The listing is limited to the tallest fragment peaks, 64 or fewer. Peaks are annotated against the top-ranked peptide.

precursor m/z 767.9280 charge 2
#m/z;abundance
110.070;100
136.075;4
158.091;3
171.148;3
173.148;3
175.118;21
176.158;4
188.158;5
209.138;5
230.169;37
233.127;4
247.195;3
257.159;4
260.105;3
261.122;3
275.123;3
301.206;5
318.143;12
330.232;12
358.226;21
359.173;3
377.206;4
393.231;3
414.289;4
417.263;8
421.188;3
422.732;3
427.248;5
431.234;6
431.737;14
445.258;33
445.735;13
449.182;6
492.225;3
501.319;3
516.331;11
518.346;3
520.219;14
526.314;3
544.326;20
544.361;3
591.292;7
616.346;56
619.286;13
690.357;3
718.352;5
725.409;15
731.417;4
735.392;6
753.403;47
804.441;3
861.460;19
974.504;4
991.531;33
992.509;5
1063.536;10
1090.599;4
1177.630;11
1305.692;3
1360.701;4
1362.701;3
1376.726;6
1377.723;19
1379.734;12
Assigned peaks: 175.12 [y1 +R], 731.42 [y7], 991.53 [y9 +PY], 1090.60 [y10 +V], 1177.63 [y11 +S], 358.23 [b1 +[+229.1629]-Q], 445.26 [b2 +S], 544.33 [b3 +V], 804.44 [b5 +PY], 861.46 [b6 +G], 992.51 [b7 +M], 1063.54 [b8 +A], 158.09 [y1-NH3], 257.16 [y2-NH3], 427.25 [b2-H2O], 526.31 [b3-H2O], 330.23 [a1], 417.26 [a2], 516.33 [a3], 260.11 [internal GMA], 318.14 [internal PYG], 359.17 [internal GMAV], 449.18 [internal PYGM], 520.22 [internal PYGMA], 619.29 [internal PYGMAV], 136.08 [imm. Y], 230.17 [cleaved tag]
Top candidate: [+229.1629]-QSVPYGMAVVVR
Match probability: 99%
Chemical formula: C66[13C]4H116N17[15N]O18S
Calculated monoisotopic mass: 1533.8540 Da
Mass error: -8.2 ppm
Explained intensity: 45%
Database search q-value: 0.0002
Measured neutral mass: 1533.841 Da
Residues the ladder does not order: P4-Y5

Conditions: The proteins were cleaved with trypsin. MS/MS fragmentation: HCD.